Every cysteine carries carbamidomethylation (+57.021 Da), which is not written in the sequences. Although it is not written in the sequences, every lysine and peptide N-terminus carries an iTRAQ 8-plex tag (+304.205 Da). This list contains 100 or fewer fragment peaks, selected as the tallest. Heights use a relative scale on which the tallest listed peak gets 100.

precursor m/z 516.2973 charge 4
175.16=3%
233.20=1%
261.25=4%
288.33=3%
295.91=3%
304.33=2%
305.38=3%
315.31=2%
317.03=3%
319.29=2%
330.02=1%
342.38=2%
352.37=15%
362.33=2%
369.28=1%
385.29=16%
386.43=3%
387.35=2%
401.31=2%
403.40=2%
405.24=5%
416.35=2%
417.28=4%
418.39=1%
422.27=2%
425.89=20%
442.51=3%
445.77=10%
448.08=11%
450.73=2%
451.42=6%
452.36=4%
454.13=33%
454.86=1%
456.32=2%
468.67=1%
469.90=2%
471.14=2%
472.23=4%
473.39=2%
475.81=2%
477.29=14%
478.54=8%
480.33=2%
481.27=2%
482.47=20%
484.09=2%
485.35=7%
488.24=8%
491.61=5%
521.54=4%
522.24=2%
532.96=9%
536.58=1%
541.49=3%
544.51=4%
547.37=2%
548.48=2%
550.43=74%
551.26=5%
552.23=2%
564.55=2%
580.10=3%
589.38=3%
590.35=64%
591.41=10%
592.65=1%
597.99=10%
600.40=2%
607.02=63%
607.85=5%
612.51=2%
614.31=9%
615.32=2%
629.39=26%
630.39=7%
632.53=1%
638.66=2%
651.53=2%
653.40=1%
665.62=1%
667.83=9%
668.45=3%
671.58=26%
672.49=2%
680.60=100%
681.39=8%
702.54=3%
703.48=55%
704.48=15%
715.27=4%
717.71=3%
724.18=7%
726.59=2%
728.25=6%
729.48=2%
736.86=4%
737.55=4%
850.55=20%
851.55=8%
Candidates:
1. GDLLFLTNRVEDPIR: 90%
PTMs: only the fixed ones | Molecular formula: C85[13C]7H152N25[15N]O27 | Calculated mass: 2061.1525 Da | Mass error: +3.7 ppm | Intensity explained: 72% | Cleavages seen: 11 of 14 | Precursor neutral mass: 2061.160 Da | Residues whose order the peaks leave open: G1-D2, N8-R9, E11-D12
Fragment ions: y1 (175.16) | y2 (288.33) | b4++ (352.37) | y3 (385.29) | y3 13C (386.43) | b5++ (425.89) | y11+++ (454.13) | b2 (477.29) | b6++ (482.47) | b7++ (532.96) | y9++ (550.43) | b3 (590.35) | b3 13C (591.41) | y10-H2O++ (597.99) | y10++ (607.02) | y5 (629.39) | y5 13C (630.39) | b9++ (667.83) | y11-H2O++ (671.58) | y11++ (680.60) | b4 (703.48) | b4 13C (704.48) | b5 (850.55) | b5 13C (851.55)

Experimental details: The sample originates from Rattus rattus. Experimental condition: material: INS-1E insulinoma cells; strain: INS-1E. Protein digestion was performed with trypsin. The instrument in this experiment was LTQ Orbitrap Velos; ions were fragmented by CID. Fragment masses are of low resolution, good to about 0.5 m/z.